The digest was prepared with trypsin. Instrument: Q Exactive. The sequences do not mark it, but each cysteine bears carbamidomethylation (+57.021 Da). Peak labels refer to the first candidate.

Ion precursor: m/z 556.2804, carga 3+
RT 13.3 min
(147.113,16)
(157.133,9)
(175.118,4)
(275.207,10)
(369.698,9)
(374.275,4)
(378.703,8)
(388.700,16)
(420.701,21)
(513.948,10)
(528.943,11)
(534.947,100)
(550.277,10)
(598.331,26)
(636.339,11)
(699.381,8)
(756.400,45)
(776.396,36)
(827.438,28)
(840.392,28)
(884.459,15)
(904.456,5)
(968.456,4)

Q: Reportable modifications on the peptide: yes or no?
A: Yes, it carries oxidation on M10 and oxidation on M11.

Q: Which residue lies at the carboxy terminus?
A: Lysine (K)

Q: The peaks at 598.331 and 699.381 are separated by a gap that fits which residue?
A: The gap equals 101.050 and corresponds to threonine (T), which has a residue mass of 101.048.

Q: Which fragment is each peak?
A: 147.113 [y1], 275.207 [y2], 374.275 [y3], 636.339 [y5], 840.392 [y7], 420.701 [y7²⁺], 968.456 [y9], 598.331 [b5], 699.381 [b6], 756.400 [b7], 378.703 [b7²⁺], 827.438 [b8], 884.459 [b9], 776.396 [y7-CH4SO], 388.700 [y7-CH4SO²⁺], 904.456 [y9-CH4SO], 369.698 [b7-H2O²⁺], 157.133 [a2], 534.947 [precursor-CH4SO³⁺], 550.277 [precursor-H2O³⁺]

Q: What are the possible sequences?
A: ALREQTGAGM[Oxidation]M[Oxidation]DVKK
ID confidence: 99%

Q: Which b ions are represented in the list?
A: b5, b6, b7, b8 and b9.